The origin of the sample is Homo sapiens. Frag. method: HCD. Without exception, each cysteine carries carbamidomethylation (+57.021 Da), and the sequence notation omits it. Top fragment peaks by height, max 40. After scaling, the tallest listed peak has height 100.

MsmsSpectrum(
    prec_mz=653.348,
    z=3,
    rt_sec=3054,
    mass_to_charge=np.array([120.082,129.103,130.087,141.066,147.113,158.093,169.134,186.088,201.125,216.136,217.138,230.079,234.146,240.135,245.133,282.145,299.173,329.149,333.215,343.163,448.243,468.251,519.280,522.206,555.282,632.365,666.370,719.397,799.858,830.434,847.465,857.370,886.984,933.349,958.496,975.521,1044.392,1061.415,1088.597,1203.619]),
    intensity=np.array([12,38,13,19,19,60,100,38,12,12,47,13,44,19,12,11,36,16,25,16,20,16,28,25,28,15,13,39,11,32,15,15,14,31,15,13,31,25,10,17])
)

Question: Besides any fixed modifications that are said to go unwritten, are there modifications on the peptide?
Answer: Negative.

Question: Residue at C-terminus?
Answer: Lysine (K)

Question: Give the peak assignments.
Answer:
129.103	y_1-H2O
130.087	y_1-NH3
147.113	y_1
158.093	a_2
186.088	b_2
201.125	int. SL
216.136	y_2-H2O
230.079	int. ND
234.146	y_2
282.145	b_3-NH3
299.173	b_3
329.149	int. NDV
333.215	y_3
343.163	int. LND
448.243	y_4
519.280	y_5
632.365	y_6
666.370	y_12²⁺
719.397	y_7
830.434	y_15²⁺
847.465	y_8
886.984	y_16²⁺
958.496	y_9-NH3
975.521	y_9
1088.597	y_10
1203.619	y_11

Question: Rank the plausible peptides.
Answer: NALNDVKDIQQSLADVSK
Match confidence: 0.99

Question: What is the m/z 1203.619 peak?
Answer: The ion observed at m/z 1203.619 is y_11. It represents the last 11 residues (DIQQSLADVSK), charge 1+.

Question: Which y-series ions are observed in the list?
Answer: y1, y2, y3, y4, y5, y6, y7, y8, y9, y10, y11, y12, y15 and y16.

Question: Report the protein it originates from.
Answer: Exocyst complex component 3 (EXOC3, O60645), residues 67 to 84.